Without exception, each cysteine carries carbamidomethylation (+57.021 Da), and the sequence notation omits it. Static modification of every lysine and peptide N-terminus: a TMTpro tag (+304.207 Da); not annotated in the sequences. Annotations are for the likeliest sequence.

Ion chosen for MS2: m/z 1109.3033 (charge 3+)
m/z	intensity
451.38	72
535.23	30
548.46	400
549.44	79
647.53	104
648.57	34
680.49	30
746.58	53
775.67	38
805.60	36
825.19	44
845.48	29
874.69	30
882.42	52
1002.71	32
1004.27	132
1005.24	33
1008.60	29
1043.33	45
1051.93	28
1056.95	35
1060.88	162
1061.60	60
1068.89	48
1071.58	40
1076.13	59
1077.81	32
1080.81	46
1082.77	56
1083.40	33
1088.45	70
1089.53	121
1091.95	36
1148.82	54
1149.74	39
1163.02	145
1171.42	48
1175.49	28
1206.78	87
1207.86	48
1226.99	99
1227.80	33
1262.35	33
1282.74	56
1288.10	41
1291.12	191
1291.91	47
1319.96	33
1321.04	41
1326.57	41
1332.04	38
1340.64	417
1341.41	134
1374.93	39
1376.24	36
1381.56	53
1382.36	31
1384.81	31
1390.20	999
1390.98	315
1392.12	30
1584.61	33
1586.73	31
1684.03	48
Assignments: y1 451.38, y2 548.46, y2 M+1 549.44, y3 647.53, y3 M+1 648.57, y4 746.58, b9^2+ 825.19, y5 874.69, y6 1002.71, b12^2+ 1004.27, b13^2+ 1060.88, b14^2+ 1089.53, b15^2+ 1163.02, y8 1206.78, y8 M+1 1207.86, b16^2+ 1226.99, b17^2+ 1291.12, y9 1319.96, b18^2+ 1340.64, b19^2+ 1390.20
Sequences that fit:
- KVEDVQELVDNELGFQQVVPK | 99%
Modifications: only the fixed ones; Elemental formula: C131[13C]21H248N30[15N]6O45; Precursor error: +3.9 ppm; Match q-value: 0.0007; Source protein: N-acetyltransferase ESCO2 (ESCO2, Q56NI9); Location: 451-471; Taxon: Homo sapiens; Neutral mass: 3324.888 Da; Stretches of unproven order: K1-V9, D10-E12

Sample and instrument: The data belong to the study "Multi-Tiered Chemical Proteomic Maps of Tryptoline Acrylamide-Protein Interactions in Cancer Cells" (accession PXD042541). Sample species: Homo sapiens. Experimental condition: strain: Ramos; material: cells. Proteolysis: trypsin. The experiment used CID for fragmentation. Fragment masses are of low resolution, good to about 0.5 m/z.